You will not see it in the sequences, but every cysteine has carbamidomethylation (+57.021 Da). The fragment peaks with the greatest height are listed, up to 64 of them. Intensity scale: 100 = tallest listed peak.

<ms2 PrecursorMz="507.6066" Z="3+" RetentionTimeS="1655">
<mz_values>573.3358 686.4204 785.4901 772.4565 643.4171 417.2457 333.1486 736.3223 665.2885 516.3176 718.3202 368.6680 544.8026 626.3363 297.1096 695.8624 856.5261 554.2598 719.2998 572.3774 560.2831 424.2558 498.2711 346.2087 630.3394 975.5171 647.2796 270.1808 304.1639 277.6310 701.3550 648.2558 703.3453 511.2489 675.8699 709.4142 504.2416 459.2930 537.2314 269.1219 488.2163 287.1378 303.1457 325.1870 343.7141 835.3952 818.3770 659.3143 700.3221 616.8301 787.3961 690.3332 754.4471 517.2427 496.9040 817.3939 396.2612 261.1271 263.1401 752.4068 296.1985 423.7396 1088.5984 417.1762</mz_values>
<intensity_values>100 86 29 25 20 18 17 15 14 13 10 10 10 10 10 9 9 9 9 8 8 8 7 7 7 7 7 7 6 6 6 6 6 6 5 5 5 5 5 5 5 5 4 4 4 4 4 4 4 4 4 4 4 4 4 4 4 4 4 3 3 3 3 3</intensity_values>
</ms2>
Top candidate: TFSSNQAVLGVIER (0.99)
Modifications: none; Molecular formula: C66H109N19O22; Calculated mass: 1519.7995 Da; Precursor error: -1.0 ppm; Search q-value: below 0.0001; From protein: Type II/IV secretion system protein (MXAN_3107, Q1D7R3); Order not fixed by the main ion series: T1-N5, E13-R14
Explained peaks: 270.1808 VLG internal, 287.1378 y2-NH3, 304.1639 y2, 343.7141 y6²⁺, 417.1762 SSNQ internal, 417.2457 y3, 516.3176 y4, 537.2314 b5, 573.3358 y5, 647.2796 b6-H2O, 665.2885 b6, 686.4204 y6, 718.3202 b7-H2O, 719.2998 b7-NH3, 736.3223 b7, 785.4901 y7, 835.3952 b8, 856.5261 y8

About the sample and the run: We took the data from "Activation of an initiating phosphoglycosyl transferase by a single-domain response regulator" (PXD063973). The sample was sourced from Myxococcus xanthus DK 1622. Sample details: strain: DK1622 background; material: cells. The digesting enzyme was trypsin. Run on Orbitrap Exploris 480, fragmented with HCD.